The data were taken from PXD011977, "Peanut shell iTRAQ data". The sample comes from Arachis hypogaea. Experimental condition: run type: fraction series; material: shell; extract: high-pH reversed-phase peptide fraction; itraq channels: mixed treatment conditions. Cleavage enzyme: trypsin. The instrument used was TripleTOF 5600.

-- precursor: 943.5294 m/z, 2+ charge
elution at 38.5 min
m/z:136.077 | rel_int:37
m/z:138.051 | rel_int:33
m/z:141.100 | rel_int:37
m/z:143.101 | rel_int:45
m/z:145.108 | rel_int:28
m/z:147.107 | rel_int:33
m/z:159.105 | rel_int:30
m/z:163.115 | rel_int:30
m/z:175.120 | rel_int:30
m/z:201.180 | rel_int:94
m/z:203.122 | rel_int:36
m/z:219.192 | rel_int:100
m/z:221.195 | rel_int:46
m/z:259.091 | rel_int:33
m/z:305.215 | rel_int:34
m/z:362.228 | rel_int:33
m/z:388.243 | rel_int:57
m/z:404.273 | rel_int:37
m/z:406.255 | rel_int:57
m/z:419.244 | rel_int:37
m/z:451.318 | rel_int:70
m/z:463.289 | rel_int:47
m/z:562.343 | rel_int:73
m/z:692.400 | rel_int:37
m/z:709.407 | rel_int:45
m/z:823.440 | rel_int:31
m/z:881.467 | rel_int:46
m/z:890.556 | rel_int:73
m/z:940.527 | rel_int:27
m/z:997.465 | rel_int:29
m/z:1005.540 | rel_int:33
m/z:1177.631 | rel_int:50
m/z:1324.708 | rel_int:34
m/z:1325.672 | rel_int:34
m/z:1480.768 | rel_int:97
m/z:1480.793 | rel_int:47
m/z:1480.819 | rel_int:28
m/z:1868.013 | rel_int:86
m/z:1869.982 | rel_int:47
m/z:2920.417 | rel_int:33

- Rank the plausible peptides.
  (+304.21)-TGVFGDDVVIVAAYR (99%)

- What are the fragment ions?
  136.077 -> imm. Y, 175.120 -> y1, 305.215 -> intact tag, 406.255 -> b1, 463.289 -> b2, 562.343 -> b3, 692.400 -> y6, 709.407 -> b4, 881.467 -> b6, 890.556 -> y8, 1177.631 -> y11, 1324.708 -> y12, 1480.768 -> y14